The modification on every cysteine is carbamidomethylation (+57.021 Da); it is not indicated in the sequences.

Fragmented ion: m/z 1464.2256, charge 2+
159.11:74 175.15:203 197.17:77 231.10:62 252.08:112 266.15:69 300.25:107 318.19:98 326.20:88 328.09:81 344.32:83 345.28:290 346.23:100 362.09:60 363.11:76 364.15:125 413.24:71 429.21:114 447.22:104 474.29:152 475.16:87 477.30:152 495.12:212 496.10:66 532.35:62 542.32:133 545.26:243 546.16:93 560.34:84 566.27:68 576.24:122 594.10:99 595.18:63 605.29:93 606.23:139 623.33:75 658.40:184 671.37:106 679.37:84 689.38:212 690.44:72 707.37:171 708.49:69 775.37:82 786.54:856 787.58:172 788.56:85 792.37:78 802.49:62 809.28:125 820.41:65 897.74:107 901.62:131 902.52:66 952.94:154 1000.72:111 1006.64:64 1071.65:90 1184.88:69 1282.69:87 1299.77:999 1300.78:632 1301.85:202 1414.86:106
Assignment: ITESEFLWQHNQDPMAVDKLAEGIR (high)
Modified residues: none
Chemical formula: C129H199N35O41S
Bonds covered: 17 of 24
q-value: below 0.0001
Source protein: Transaldolase B (talB, P0A871)
Protein positions: 276-300
Taxon: Escherichia coli
Neutral mass: 2926.437 Da
Peak identities:
159.11 74 immonium W
175.15 203 y1
197.17 77 b2-18
231.10 62 unknown
252.08 112 unknown
266.15 69 unknown
300.25 107 unknown
318.19 98 unknown
326.20 88 b3-18
328.09 81 unknown
344.32 83 b3
345.28 290 y3
346.23 100 unknown
362.09 60 unknown
363.11 76 unknown
364.15 125 unknown
413.24 71 b4-18
429.21 114 unknown
447.22 104 unknown
474.29 152 y4
475.16 87 unknown
477.30 152 unknown
495.12 212 unknown
496.10 66 unknown
532.35 62 a5
542.32 133 b5-18
545.26 243 y5
546.16 93 y5 M+1
560.34 84 b5
566.27 68 unknown
576.24 122 unknown
594.10 99 unknown
595.18 63 unknown
605.29 93 unknown
606.23 139 unknown
623.33 75 unknown
658.40 184 y6
671.37 106 unknown
679.37 84 a6
689.38 212 b6-18
690.44 72 b6-18 M+1
707.37 171 b6
708.49 69 b6 M+1
775.37 82 unknown
786.54 856 y7
787.58 172 y7 M+1
788.56 85 unknown
792.37 78 a7
802.49 62 b7-18
809.28 125 unknown
820.41 65 b7
897.74 107 y16(2+)
901.62 131 y8
902.52 66 y8 M+1
952.94 154 unknown
1000.72 111 y9
1006.64 64 b8
1071.65 90 y10
1184.88 69 unknown
1282.69 87 y12-17
1299.77 999 y12
1300.78 632 y12 M+1
1301.85 202 unknown
1414.86 106 y13

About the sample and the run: Organism: Escherichia coli. Conditions of this sample: material: cell pellet; medium: Mueller-Hinton II broth; time: overnight culture. Proteolysis: trypsin. The mass spectrometer used was Orbitrap Fusion Lumos, with HCD as the fragmentation method. Fragment masses are of low resolution, good to about 0.5 m/z.